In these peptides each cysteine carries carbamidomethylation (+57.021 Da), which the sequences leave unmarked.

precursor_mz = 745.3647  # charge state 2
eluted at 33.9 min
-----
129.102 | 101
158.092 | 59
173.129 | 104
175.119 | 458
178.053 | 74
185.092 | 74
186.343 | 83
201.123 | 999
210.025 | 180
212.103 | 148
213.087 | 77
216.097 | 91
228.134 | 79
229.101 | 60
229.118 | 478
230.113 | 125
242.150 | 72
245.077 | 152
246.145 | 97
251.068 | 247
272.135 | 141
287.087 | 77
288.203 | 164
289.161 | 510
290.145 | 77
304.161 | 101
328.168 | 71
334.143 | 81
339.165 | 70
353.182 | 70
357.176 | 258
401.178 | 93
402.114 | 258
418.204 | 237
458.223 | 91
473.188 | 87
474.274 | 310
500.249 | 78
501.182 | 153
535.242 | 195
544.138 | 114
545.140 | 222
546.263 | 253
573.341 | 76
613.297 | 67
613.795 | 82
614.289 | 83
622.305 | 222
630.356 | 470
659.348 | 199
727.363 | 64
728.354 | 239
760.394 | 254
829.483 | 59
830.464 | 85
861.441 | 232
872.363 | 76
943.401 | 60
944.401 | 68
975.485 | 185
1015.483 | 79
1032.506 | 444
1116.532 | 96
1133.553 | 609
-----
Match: DLQTGNTTLQNER
P(correct): 99%
Close rivals: -
PTMs: none
Formula: C59H100N20O25
Calculated monoisotopic mass: 1488.7168 Da
Error: -1.3 ppm
Explained intensity: 52%
Backbone bonds with an ion: 11 of 12
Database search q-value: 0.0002
Species: Porites lobata
Order not fixed by the main ion series: D1-L2
Fragment ions: 175.12 = y1, 304.16 = y2, 418.20 = y3, 546.26 = y4, 659.35 = y5, 760.39 = y6, 861.44 = y7, 975.49 = y8, 1032.51 = y9, 1133.55 = y10, 229.12 = b2, 357.18 = b3, 458.22 = b4, 158.09 = y1-NH3, 401.18 = y3-NH3, 1015.48 = y9-NH3, 1116.53 = y10-NH3, 622.31 = y11-H2O 2+, 339.17 = b3-H2O, 201.12 = a2, 212.10 = int QT-H2O, 216.10 = int NT, 230.11 = int QT, 242.15 = int LQ

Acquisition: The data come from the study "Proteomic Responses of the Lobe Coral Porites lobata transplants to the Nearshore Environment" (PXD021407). Sample from Porites lobata. Sample conditions: material: coral fragment; extract: host S9 post-mitochondrial protein fraction, tryptic digest. Proteolytic enzyme: trypsin. Instrument used: Q Exactive. Fragmentation used: HCD.